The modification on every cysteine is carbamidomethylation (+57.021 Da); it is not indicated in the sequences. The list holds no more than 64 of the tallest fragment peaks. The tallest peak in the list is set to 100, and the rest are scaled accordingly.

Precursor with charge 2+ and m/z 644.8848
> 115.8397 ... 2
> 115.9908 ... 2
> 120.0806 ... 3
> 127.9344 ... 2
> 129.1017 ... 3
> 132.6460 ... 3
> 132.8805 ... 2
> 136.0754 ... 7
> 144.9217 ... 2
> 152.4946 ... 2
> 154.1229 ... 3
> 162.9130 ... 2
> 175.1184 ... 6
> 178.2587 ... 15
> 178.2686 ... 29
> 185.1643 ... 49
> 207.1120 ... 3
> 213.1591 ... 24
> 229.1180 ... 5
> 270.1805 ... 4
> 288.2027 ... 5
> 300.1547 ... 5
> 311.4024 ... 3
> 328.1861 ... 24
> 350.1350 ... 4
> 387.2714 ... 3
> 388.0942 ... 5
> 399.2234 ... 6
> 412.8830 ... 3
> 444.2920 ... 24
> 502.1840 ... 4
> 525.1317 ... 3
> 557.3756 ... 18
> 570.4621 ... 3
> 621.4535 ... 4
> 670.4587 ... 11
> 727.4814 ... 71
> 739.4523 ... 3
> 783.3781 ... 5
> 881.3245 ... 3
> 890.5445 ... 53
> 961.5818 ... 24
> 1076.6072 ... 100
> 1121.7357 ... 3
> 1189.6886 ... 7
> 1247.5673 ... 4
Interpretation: VLDAYGLLGVLR, probability 0.99
Formula: C60H101N15O16 | Monoisotopic mass: 1287.7551 Da | Share of listed intensity explained: 80% | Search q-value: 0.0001 | Protein: Synaptojanin-1 (SYNJ1, A0A096NBU6) | Residues: 95-106
Peak annotations:
1076.61: y10
727.48: y7
890.54: y8
185.16: a2
961.58: y9
444.29: y4
328.19: b3
213.16: b2
557.38: y5
670.46: y6
136.08: Imm-Y
1189.69: y11
399.22: b4
175.12: y1
229.12: LD internal
300.15: LDA internal
288.20: y2
350.14: DAY internal
270.18: LGV internal
387.27: y3

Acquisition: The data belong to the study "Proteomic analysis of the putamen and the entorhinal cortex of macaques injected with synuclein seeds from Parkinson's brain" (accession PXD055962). Experimental condition: organism: Papio (baboon). The peptides result from digestion with trypsin. How were the spectra acquired? On Orbitrap Fusion Lumos, using HCD.